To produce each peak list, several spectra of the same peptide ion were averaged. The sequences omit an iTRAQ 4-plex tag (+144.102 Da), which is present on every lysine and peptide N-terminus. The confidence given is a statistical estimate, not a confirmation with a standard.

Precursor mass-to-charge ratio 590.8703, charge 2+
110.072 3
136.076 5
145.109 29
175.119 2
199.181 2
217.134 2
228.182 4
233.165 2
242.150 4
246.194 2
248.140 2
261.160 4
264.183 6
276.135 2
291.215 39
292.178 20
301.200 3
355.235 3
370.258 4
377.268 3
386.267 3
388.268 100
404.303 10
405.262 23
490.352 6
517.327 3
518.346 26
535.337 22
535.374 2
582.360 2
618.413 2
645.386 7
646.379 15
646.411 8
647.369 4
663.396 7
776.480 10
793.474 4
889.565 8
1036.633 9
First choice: FLIQFPK (confidence 0.99)
PTMs: only the fixed ones; Formula: C54[13C]6H93N11[15N]2O11; Theoretical neutral mass: 1179.7260 Da; Bonds covered: 6 of 6; Order taken from the database: none
Assignments:
110.072 3 ?
136.076 5 ?
145.109 29 intact tag
175.119 2 ?
199.181 2 ?
217.134 2 ?
228.182 4 ?
233.165 2 ?
242.150 4 int IQ
246.194 2 ?
248.140 2 int QF-CO
261.160 4 ?
264.183 6 a1
276.135 2 int QF
291.215 39 y1
292.178 20 b1
301.200 3 ?
355.235 3 int LIQ
370.258 4 y2-H2O
377.268 3 a2
386.267 3 ?
388.268 100 y2
404.303 10 ?
405.262 23 b2
490.352 6 a3
517.327 3 y3-H2O
518.346 26 b3
535.337 22 y3
535.374 2 ?
582.360 2 p-NH3²⁺
618.413 2 a4
645.386 7 y4-H2O
646.379 15 ?
646.411 8 b4
647.369 4 ?
663.396 7 y4
776.480 10 y5
793.474 4 b5
889.565 8 y6
1036.633 9 ?

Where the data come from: Origin (species): Plasmodium falciparum. Fragmentation by HCD.